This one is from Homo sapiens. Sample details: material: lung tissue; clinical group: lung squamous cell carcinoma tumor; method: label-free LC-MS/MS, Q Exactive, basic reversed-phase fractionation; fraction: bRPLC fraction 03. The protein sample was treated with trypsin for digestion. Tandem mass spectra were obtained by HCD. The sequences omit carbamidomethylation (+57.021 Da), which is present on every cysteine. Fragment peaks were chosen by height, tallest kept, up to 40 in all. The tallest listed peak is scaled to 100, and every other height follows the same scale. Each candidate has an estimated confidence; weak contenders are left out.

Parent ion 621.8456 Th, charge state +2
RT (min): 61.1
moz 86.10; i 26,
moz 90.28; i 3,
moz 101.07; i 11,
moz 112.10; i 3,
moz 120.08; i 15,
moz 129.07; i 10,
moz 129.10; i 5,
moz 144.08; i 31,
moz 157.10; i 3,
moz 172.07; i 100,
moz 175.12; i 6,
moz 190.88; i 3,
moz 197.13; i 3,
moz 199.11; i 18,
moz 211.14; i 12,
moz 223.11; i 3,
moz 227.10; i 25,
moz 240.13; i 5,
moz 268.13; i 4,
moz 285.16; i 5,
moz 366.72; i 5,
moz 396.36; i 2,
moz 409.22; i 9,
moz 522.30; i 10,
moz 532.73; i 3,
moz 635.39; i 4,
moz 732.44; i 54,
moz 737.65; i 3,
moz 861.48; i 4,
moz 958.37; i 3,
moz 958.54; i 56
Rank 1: [Carbamyl]-QLPEPLISFR, probability 99%
Modifications: carbamylation on the N-terminus | Formula: C57H91N15O16 | Mass error: -0.1 ppm | Intensity explained: 89% | Protein's organism: Homo sapiens | Measured neutral mass: 1241.677 Da
Ions assigned:
moz 86.10; i 26; assignment Imm-L/I,
moz 90.28; i 3; assignment ?,
moz 101.07; i 11; assignment Imm-Q,
moz 112.10; i 3; assignment ?,
moz 120.08; i 15; assignment Imm-F,
moz 129.07; i 10; assignment ?,
moz 129.10; i 5; assignment ?,
moz 144.08; i 31; assignment a1,
moz 157.10; i 3; assignment ?,
moz 172.07; i 100; assignment b1,
moz 175.12; i 6; assignment y1,
moz 190.88; i 3; assignment ?,
moz 197.13; i 3; assignment ?,
moz 199.11; i 18; assignment PE-CO internal,
moz 211.14; i 12; assignment LP internal,
moz 223.11; i 3; assignment ?,
moz 227.10; i 25; assignment PE internal,
moz 240.13; i 5; assignment ?,
moz 268.13; i 4; assignment b2-NH3,
moz 285.16; i 5; assignment b2,
moz 366.72; i 5; assignment y6 2+,
moz 396.36; i 2; assignment ?,
moz 409.22; i 9; assignment y3,
moz 522.30; i 10; assignment y4,
moz 532.73; i 3; assignment ?,
moz 635.39; i 4; assignment y5,
moz 732.44; i 54; assignment y6,
moz 737.65; i 3; assignment ?,
moz 861.48; i 4; assignment y7,
moz 958.37; i 3; assignment ?,
moz 958.54; i 56; assignment y8